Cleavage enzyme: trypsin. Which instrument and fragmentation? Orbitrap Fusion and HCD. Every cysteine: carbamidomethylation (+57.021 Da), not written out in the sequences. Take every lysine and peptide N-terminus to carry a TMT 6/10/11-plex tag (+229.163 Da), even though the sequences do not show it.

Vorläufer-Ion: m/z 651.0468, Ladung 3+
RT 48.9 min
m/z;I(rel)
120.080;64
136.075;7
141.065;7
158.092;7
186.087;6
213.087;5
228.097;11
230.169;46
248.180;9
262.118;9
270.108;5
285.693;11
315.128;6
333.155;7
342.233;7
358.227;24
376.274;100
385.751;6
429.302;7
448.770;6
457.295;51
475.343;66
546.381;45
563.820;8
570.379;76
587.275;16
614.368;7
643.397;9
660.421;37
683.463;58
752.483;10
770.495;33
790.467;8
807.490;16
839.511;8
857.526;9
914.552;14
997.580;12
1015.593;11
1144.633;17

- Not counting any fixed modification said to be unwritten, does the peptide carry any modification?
  No, none to report.

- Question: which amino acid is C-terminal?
  The residue is lysine (K).

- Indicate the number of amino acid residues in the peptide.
  Number of residues: 14.

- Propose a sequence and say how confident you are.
  QVILSSGTEFNAVK
Match probability: 99%

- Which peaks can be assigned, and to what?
  y1: 376.274
y2: 475.343
y3: 546.381
y4: 660.421
y5: 807.490
b1: 358.227
b2: 457.295
b3: 570.379
b4: 683.463
b5: 770.495
b6: 857.526
b7: 914.552
b8: 1015.593
b9: 1144.633
y4-NH3: 643.397
y5-NH3: 790.467
b5-H2O: 752.483
b6-H2O: 839.511
b8-H2O: 997.580
a2: 429.302
internal NA-CO: 158.092
internal NA: 186.087
internal FN: 262.118
internal FNA: 333.155
Imm-F: 120.080
intact tag: 230.169

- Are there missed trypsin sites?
  Missed sites: 0.